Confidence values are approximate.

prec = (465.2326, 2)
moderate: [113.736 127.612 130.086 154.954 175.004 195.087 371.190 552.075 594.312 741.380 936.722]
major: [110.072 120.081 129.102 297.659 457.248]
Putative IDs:
1. STFHGQPR (prob. 90%)
Modifications: none
Elemental formula: C40H60N14O12
Calculated mass: 928.4515 Da
Error: -0.9 ppm
Matched intensity: 66%
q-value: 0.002
Protein match: MAP/microtubule affinity-regulating kinase 3 (MARK3, P27448)
Residues: 563-570
Taxon: Homo sapiens
Neutral mass: 928.451 Da
Residues the ladder does not order: S1-T2, G5-R8
Fragment ions: 110.07 [H immonium] | 297.66 [y5 2+] | 457.25 [y4] | 120.08 [F immonium] | 594.31 [y5] | 741.38 [y6] | 371.19 [y6 2+] | 195.09 [internal HG]

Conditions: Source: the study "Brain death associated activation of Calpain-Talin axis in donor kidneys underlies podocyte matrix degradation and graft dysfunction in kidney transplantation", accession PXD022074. Derived from Homo sapiens. The sample: run type: fraction series; material: kidney cortex biopsy, pooled; fraction: gel slice 09. enzyme=trypsin. Instrument for these spectra: Q Exactive HF.